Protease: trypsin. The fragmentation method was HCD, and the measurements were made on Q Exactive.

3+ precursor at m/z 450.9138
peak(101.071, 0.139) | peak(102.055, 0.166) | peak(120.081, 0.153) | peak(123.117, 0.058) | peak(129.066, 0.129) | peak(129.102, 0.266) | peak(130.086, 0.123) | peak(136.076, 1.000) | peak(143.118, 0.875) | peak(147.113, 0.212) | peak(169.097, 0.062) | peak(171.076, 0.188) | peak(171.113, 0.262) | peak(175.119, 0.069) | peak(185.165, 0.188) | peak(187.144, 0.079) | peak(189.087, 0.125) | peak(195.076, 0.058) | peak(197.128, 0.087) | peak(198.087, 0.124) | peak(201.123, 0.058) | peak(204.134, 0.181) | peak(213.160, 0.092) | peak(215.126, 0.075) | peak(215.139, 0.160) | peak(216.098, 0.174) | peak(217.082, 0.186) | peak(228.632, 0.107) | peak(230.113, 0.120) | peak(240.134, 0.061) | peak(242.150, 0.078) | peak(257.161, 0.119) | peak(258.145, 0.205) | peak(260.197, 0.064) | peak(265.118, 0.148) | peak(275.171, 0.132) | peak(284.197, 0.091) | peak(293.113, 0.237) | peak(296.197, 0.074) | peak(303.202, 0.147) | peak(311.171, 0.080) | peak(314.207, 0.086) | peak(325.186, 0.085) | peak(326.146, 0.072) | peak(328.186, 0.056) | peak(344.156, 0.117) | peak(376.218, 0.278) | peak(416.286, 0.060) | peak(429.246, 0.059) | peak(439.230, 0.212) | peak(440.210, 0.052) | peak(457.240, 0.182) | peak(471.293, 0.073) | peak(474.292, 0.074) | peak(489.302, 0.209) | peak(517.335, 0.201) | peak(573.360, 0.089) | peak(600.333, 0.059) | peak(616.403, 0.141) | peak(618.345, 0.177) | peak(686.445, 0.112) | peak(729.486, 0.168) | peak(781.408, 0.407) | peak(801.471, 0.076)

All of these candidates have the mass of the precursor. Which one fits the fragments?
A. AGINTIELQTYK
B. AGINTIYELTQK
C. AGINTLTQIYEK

Choice B (AGINTIYELTQK).

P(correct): 99%
Fragment annotation:
147.113 → y1
275.171 → y2
376.218 → y3
489.302 → y4
618.345 → y5
781.408 → y6
129.066 → b2
242.150 → b3
457.240 → b5
129.102 → y1-H2O
130.086 → y1-NH3
257.161 → y2-H2O
258.145 → y2-NH3
471.293 → y4-H2O
600.333 → y5-H2O
439.230 → b5-H2O
440.210 → b5-NH3
101.071 → a2
429.246 → a5
102.055 → immonium E
136.076 → immonium Y